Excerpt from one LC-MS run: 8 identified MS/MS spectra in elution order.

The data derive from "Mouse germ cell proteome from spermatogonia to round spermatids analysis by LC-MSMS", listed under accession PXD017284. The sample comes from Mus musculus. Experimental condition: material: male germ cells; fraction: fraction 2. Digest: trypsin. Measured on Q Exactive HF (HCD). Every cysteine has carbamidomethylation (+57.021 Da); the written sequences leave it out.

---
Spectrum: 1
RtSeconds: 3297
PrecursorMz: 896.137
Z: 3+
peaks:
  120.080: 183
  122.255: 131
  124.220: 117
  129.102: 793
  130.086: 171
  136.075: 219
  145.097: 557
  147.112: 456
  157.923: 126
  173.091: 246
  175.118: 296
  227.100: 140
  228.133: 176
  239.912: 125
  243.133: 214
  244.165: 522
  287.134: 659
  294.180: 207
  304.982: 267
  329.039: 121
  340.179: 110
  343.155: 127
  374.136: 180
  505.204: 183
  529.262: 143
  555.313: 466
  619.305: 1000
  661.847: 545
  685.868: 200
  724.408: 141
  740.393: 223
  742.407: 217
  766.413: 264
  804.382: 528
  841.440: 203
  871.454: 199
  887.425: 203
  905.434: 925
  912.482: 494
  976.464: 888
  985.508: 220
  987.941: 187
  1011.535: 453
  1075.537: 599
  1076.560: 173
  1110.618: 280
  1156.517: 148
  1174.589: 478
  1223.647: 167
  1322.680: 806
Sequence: TANLDKEVNKGDILVVATGQPEM[+15.9949]VK picked at isotope +1 (0.85)
Molecular formula: C115H197N31O40S
Calculated monoisotopic mass: 2684.4055 Da
Protein match: C-1-tetrahydrofolate synthase, cytoplasmic (Mthfd1, Q922D8)
Species: Mus musculus
Interpreted peaks:
- y(1)-H2O, 129.102
- y(1)-NH3, 130.086
- a(2), 145.097
- y(1), 147.112
- b(2), 173.091
- PE internal, 227.100
- NL internal, 228.133
- b(3), 287.134
- PEM[+15.9949] internal, 374.136
- y(10)-H2O 2+, 529.262
- y(5)-CH4SO, 555.313
- y(5), 619.305
- y(7)-CH4SO, 740.393
- y(7), 804.382
- y(8)-CH4SO, 841.440
- b(8), 871.454
- y(8)-H2O, 887.425
- y(8), 905.434
- y(9), 976.464
- b(9), 985.508
- y(10)-CH4SO, 1011.535
- y(10), 1075.537
- y(11), 1174.589

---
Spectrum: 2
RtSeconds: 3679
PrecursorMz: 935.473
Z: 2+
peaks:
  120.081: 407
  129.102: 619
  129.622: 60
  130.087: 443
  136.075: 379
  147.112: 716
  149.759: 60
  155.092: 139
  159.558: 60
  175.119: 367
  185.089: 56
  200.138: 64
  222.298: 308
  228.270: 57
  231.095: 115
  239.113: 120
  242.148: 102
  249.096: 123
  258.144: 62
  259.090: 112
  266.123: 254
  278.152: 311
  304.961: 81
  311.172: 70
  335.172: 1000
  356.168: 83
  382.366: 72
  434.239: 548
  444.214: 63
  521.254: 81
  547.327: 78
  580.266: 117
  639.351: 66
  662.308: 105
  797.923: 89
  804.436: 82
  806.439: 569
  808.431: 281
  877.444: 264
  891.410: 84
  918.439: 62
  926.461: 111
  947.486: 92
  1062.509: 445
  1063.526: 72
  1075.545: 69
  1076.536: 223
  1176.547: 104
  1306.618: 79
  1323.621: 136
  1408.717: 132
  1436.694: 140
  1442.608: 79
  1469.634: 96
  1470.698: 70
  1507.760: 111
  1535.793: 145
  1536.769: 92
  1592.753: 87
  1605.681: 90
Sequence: EEPPRPLQN[+0.9840]NFIVGMK (0.99)
Molecular formula: C83H132N22O25S
Calculated monoisotopic mass: 1868.9455 Da
Protein match: Scm polycomb group protein like 2 (Scml2, B1AVB3)
Species: Mus musculus
Interpreted peaks:
- immonium F, 120.081
- y(1)-H2O, 129.102
- y(1)-NH3, 130.087
- y(1), 147.112
- a(2), 231.095
- LQ internal, 242.148
- b(2), 259.090
- y(2), 278.152
- y(3), 335.172
- y(4), 434.239
- y(5), 547.327
- b(10)-NH3 2+, 580.266
- b(11) 2+, 662.308
- y(14)-NH3 2+, 797.923
- y(14) 2+, 806.439
- y(7), 808.431
- parent-H2O 2+, 926.461
- b(8), 947.486
- b(9), 1062.509
- b(10), 1176.547
- b(11)-NH3, 1306.618
- b(11), 1323.621
- a(12), 1408.717
- b(12), 1436.694
- b(13), 1535.793

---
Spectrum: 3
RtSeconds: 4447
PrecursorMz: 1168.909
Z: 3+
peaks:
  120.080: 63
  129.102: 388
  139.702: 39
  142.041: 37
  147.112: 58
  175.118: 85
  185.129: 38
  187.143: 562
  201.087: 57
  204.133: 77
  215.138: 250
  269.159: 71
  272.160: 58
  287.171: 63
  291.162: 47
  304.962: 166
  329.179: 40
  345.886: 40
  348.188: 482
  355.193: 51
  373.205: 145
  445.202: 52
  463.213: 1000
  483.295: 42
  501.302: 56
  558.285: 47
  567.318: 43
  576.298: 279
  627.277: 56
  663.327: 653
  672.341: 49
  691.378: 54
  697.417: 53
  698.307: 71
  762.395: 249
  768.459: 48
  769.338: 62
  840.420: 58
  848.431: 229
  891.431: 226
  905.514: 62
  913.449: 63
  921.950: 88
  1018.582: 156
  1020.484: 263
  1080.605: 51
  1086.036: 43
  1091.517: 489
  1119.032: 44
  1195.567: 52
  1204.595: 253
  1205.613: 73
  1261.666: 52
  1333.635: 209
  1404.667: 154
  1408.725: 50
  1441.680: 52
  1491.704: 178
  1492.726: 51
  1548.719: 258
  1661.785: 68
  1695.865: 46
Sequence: TIGTKPVAHIDQFTADM[+15.9949]LGSAELAEEVSLN[+0.9840]GSGK picked at isotope +1 (0.90)
Molecular formula: C150H243N39O55S
Calculated monoisotopic mass: 3502.7137 Da
Protein match: T-complex protein 1 subunit delta (Cct4, P80315)
Species: Mus musculus
Interpreted peaks:
- immonium F, 120.080
- y(1)-H2O, 129.102
- y(1), 147.112
- LA internal, 185.129
- a(2), 187.143
- AE internal, 201.087
- y(2), 204.133
- b(2), 215.138
- GTK-H2O internal, 269.159
- b(3), 272.160
- GTK internal, 287.171
- y(3), 291.162
- LGSA internal, 329.179
- y(4), 348.188
- b(4)-H2O, 355.193
- b(4), 373.205
- y(5)-H2O, 445.202
- y(5), 463.213
- b(5)-H2O, 483.295
- b(5), 501.302
- y(6)-H2O, 558.285
- b(11) 2+, 567.318
- y(6), 576.298
- y(7), 663.327
- b(7), 697.417
- y(8), 762.395
- b(8), 768.459
- b(16) 2+, 848.431
- y(9), 891.431
- b(9), 905.514
- b(17)-NH3 2+, 913.449
- b(17) 2+, 921.950
- b(10), 1018.582
- y(10), 1020.484
- b(21) 2+, 1086.036
- y(11), 1091.517
- y(12), 1204.595
- b(12), 1261.666
- y(13), 1333.635
- y(14), 1404.667
- b(13), 1408.725
- y(15), 1491.704
- y(16), 1548.719
- y(17), 1661.785
- b(16), 1695.865

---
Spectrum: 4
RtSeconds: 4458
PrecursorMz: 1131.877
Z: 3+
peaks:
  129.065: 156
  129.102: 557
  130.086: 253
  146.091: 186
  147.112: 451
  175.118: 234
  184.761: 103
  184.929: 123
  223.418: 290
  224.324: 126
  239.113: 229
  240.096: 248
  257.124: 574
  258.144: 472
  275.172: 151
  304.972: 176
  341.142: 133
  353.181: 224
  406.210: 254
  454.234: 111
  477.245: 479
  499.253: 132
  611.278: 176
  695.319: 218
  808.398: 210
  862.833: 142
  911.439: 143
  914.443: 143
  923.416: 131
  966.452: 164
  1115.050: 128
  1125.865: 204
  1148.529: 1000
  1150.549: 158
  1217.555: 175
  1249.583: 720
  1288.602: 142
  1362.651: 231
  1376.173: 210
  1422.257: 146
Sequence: QQIEELENHLATQASNSHITPQDLSMAMQK picked at isotope +1 (0.85)
Molecular formula: C141H230N42O51S2
Calculated monoisotopic mass: 3391.6137 Da
Interpreted peaks:
- y(1)-H2O, 129.102
- y(1)-NH3, 130.086
- y(1), 147.112
- b(2)-H2O, 239.113
- b(2)-NH3, 240.096
- b(2), 257.124
- y(2)-NH3, 258.144
- y(2), 275.172
- PQD internal, 341.142
- b(3)-NH3, 353.181
- y(3), 406.210
- y(4), 477.245
- b(4), 499.253
- y(6), 695.319
- y(7), 808.398
- y(8), 923.416
- b(8)-H2O, 966.452
- parent-NH3 3+, 1125.865
- y(10), 1148.529
- b(10)-NH3, 1217.555
- y(11), 1249.583
- b(11)-NH3, 1288.602
- y(12), 1362.651

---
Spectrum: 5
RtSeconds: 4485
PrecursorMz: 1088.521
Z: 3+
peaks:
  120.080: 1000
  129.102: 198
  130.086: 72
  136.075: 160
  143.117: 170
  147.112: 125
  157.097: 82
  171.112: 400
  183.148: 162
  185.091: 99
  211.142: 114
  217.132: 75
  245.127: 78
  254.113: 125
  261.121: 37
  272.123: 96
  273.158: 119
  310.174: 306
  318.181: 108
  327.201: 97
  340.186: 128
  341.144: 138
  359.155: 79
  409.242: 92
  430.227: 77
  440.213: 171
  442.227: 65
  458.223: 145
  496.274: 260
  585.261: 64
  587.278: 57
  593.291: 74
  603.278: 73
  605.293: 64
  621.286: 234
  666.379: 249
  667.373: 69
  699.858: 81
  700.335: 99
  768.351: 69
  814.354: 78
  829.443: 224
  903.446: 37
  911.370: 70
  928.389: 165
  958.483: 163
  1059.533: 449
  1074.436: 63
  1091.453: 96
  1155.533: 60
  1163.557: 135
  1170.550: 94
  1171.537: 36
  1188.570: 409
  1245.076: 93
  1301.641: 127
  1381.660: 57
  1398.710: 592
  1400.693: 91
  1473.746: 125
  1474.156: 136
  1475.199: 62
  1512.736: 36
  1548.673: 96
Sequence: VAFPSSSVYPTKDEENNPLETEYGLSVYK (0.99)
Molecular formula: C147H219N33O51
Calculated monoisotopic mass: 3262.5558 Da
Protein match: DNA replication licensing factor MCM3 (Mcm3, P25206)
Species: Mus musculus
Termini: one end was not made by the enzyme
Interpreted peaks:
- immonium F, 120.080
- y(1)-H2O, 129.102
- y(1)-NH3, 130.086
- immonium Y, 136.075
- a(2), 143.117
- y(1), 147.112
- PS-CO internal, 157.097
- b(2), 171.112
- PL-CO internal, 183.148
- PS internal, 185.091
- PL internal, 211.142
- FP-CO internal, 217.132
- FP internal, 245.127
- PSS-H2O internal, 254.113
- YP internal, 261.121
- PSS internal, 272.123
- y(2), 310.174
- b(3), 318.181
- PTK internal, 327.201
- PLE internal, 340.186
- PSSS internal, 359.155
- y(3), 409.242
- PTKD internal, 442.227
- PSSSV internal, 458.223
- y(4), 496.274
- PSSSVY internal, 621.286
- y(6), 666.379
- y(12) 2+, 699.858
- y(7), 829.443
- y(8), 958.483
- y(9), 1059.533
- y(20) 2+, 1163.557
- y(10)-H2O, 1170.550
- y(10)-NH3, 1171.537
- y(10), 1188.570
- y(21) 2+, 1245.076
- y(24) 2+, 1381.660
- y(12), 1398.710
- y(13), 1512.736

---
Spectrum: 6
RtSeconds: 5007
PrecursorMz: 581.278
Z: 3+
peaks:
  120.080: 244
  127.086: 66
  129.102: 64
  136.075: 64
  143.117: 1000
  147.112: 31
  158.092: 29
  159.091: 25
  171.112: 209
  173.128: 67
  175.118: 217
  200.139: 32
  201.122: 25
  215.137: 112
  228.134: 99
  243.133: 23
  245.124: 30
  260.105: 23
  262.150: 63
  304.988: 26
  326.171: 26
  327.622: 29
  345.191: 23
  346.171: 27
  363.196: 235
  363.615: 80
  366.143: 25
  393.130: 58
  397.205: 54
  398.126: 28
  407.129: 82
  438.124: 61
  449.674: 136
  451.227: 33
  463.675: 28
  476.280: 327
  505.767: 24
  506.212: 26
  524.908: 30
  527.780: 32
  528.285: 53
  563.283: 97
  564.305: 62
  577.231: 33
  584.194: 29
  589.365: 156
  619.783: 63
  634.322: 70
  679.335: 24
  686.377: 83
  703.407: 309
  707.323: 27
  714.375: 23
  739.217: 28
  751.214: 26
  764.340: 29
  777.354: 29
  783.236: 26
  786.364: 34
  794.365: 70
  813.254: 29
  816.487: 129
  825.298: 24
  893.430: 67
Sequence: GLGTDEDSILNLLTSR with a calcium ion in place of two protons (+37.947 Da) (unlocalised) (0.90)
Protein match: Annexin A5 (Anxa5, P48036)
Species: Mus musculus
Interpreted peaks:
- a(2), 143.117
- y(1)-NH3, 158.092
- b(2), 171.112
- SI-CO internal, 173.128
- y(1), 175.118
- a(3), 200.139
- SI internal, 201.122
- LT internal, 215.137
- b(3), 228.134
- y(2)-NH3, 245.124
- y(2), 262.150
- y(3)-NH3, 346.171
- y(3), 363.196
- y(4), 476.280
- y(5), 589.365
- y(6)-NH3, 686.377
- y(6), 703.407
- y(12) 2+, 707.323
- y(14)-H2O 2+, 777.354
- y(14) 2+, 786.364
- b(8), 813.254
- y(7), 816.487

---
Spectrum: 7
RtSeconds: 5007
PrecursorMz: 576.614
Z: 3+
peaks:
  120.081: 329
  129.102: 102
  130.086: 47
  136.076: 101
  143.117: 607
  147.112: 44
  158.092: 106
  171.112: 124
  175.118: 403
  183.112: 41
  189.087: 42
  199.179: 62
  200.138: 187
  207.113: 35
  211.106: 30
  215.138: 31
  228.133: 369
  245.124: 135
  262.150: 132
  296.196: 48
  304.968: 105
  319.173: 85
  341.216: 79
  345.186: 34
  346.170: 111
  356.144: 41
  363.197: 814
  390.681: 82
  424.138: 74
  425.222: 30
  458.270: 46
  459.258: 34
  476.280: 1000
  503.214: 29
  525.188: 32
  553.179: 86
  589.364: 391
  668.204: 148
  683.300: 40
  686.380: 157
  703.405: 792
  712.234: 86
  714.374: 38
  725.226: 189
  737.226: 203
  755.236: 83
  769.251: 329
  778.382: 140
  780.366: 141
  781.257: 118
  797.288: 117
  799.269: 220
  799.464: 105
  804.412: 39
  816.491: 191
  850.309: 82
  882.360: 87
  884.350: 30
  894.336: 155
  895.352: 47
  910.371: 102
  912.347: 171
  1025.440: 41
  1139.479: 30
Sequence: GLGTDEDSILNLLTSR plus an aluminium ion in place of three protons (+23.958 Da), site not determined (0.90)
Protein match: Annexin A5 (Anxa5, P48036)
Species: Mus musculus
Interpreted peaks:
- a(2), 143.117
- y(1)-NH3, 158.092
- b(2), 171.112
- y(1), 175.118
- TS internal, 189.087
- a(3), 200.138
- LT internal, 215.138
- b(3), 228.133
- y(2)-NH3, 245.124
- y(2), 262.150
- ILN internal, 341.216
- y(3)-H2O, 345.186
- y(3)-NH3, 346.170
- y(3), 363.197
- y(4)-H2O, 458.270
- y(4)-NH3, 459.258
- y(4), 476.280
- y(5), 589.364
- y(6)-NH3, 686.380
- y(6), 703.405
- b(7), 712.234
- b(8)-H2O, 781.257
- b(8), 799.269
- y(7)-NH3, 799.464
- y(7), 816.491
- a(9), 884.350
- b(9)-H2O, 894.336
- b(9), 912.347
- b(10), 1025.440
- b(11), 1139.479

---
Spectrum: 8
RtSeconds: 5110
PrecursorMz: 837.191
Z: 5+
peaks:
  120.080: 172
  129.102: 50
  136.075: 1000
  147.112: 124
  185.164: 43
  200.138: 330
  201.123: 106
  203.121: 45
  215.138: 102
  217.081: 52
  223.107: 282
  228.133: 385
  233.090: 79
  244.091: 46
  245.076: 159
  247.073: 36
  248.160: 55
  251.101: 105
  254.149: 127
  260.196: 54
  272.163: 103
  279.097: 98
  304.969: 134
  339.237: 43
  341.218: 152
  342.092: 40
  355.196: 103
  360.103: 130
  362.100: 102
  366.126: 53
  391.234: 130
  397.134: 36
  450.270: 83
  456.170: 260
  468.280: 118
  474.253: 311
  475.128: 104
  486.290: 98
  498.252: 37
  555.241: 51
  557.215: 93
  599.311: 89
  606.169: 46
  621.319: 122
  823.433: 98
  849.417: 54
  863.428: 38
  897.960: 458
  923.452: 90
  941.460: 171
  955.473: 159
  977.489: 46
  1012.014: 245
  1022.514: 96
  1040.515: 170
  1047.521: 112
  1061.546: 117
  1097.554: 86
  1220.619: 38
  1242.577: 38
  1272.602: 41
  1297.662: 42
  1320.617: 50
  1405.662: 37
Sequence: LGTITPDGADVYSYDEDDMVLDPSLAEHLSHFGIDMLK picked at isotope +2 (0.90)
Molecular formula: C184H279N43O64S2
Calculated monoisotopic mass: 4178.9340 Da
Protein match: Ubiquitin carboxyl-terminal hydrolase 5 (Usp5, P56399)
Species: Mus musculus
Interpreted peaks:
- immonium F, 120.080
- y(1)-H2O, 129.102
- immonium Y, 136.075
- y(1), 147.112
- SL internal, 201.123
- TI internal, 215.138
- DE-CO internal, 217.081
- YS-CO internal, 223.107
- YS-H2O internal, 233.090
- DGA internal, 244.091
- DE internal, 245.076
- DM internal, 247.073
- YS internal, 251.101
- b(3)-H2O, 254.149
- y(2), 260.196
- b(3), 272.163
- YD internal, 279.097
- DED-H2O internal, 342.092
- DED internal, 360.103
- DDM internal, 362.100
- SYD internal, 366.126
- y(3), 391.234
- PDGAD internal, 456.170
- b(5)-H2O, 468.280
- DEDD internal, 475.128
- b(5), 486.290
- PSLAE internal, 498.252
- PDGADV internal, 555.241
- y(7), 823.433
- y(16) 2+, 897.960
- b(10)-H2O, 923.452
- b(10), 941.460
- y(17) 2+, 955.473
- y(18) 2+, 1012.014
- b(11)-H2O, 1022.514
- b(11), 1040.515
- y(9), 1047.521
- y(19) 2+, 1061.546
- b(13)-H2O, 1272.602
- y(11), 1297.662